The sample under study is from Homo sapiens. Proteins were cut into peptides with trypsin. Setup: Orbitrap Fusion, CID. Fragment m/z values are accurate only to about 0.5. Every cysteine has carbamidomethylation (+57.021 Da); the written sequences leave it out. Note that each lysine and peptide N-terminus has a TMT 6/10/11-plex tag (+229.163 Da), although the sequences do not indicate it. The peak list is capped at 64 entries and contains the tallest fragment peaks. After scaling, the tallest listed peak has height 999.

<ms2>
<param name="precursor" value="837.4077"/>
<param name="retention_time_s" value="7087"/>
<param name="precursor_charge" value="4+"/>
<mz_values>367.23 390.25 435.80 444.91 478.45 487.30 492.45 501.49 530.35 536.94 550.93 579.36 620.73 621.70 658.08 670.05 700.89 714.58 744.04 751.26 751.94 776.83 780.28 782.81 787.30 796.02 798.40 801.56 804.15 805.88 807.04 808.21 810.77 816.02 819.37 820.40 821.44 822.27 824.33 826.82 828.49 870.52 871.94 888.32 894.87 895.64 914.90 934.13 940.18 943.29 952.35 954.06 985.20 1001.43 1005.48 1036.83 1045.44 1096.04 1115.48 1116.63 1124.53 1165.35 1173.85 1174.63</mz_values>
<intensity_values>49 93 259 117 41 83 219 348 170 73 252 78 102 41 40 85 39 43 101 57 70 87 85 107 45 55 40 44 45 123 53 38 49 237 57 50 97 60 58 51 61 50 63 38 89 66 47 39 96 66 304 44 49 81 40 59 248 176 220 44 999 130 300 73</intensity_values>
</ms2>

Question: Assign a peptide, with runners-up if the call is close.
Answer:
- HYPCTLVGTWNTWYGEQDQAVHLWR, secure, 99%

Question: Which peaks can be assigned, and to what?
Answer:
b1: 367.23
b5++: 444.91
b6++ or y12+++: 501.49
b2: 530.35
b7++: 550.93
y11++: 670.05
y12++: 751.26
b11++: 780.28
y19+++: 782.81
b4: 787.30
b12-H2O++: 821.44
b5: 888.32
y14++: 894.87
y15++: 952.35
b6: 1001.43
y16++: 1045.44
y19++: 1173.85

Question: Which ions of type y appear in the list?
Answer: y11, y12, y14, y15, y16 and y19.

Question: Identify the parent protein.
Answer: Protein NipSnap homolog 2 (NIPSNAP2, O75323), residues 105 to 129.

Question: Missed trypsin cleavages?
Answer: No site was missed.

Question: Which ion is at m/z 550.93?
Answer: The signal at m/z 550.93 corresponds to b7++, namely the first 7 residues (HYPCTLV), charge 2+.